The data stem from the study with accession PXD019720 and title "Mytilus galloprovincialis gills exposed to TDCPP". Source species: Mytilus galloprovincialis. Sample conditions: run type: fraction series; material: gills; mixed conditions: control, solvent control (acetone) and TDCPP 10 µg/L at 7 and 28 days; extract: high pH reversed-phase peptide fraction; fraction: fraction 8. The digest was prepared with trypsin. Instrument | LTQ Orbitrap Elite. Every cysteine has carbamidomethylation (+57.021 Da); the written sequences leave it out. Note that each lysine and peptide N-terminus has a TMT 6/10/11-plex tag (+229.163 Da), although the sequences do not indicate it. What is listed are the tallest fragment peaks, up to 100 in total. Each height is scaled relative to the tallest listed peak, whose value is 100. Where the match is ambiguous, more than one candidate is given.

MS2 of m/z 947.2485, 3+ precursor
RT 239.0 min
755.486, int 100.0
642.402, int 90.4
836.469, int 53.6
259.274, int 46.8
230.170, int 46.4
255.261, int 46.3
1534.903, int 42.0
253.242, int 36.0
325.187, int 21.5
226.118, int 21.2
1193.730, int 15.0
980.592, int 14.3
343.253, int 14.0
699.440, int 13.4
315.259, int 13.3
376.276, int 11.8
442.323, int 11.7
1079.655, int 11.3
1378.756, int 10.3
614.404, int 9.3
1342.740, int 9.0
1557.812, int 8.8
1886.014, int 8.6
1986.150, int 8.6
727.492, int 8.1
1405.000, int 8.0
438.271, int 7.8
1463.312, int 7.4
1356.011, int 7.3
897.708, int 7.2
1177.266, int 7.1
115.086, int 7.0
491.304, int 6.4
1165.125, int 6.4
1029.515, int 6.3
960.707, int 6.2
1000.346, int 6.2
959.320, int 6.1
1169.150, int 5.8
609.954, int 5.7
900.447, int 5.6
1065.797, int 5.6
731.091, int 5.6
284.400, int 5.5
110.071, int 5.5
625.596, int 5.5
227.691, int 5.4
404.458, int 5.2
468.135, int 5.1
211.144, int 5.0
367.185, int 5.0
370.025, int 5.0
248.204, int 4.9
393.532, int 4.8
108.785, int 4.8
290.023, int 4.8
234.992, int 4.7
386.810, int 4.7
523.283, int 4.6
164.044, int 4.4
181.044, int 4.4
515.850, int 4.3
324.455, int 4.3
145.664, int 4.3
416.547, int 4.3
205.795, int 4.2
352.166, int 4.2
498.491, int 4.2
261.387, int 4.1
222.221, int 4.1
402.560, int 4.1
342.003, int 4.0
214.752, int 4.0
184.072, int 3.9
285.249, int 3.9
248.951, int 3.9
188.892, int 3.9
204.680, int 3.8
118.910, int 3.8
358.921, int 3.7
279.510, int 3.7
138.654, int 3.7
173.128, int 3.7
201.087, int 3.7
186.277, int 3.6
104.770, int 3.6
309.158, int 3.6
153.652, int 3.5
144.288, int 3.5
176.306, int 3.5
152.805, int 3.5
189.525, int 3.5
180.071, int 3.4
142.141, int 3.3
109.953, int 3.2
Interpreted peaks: 230.170: cleaved tag, 315.259: a1, 325.187: int(PQV), 343.253: b1, 376.276: y1, 438.271: int(IPQV), 442.323: b2, 491.304: y2, 614.404: a4, 642.402: b4, 699.440: int(PLMK), 727.492: a5, 755.486: b5, 836.469: y5, 980.592: b7, 1079.655: b8, 1193.730: y6, 1534.903: y9
Interpretation: IVAEIPQVLLPLMKPFTDK
Conf.: confident, 99%
Runners-up: nothing close
Modifications: only the fixed ones | Elemental formula: C126[13C]12H230N25[15N]3O32S | Monoisotopic mass: 2838.7265 Da | Precursor error: -1.0 ppm | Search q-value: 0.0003 | Organism: Mytilus galloprovincialis | Measured neutral mass: 2838.724 Da | Order not shown by the fragments: A3-E4, P6-Q7, P11-M13, P15-T17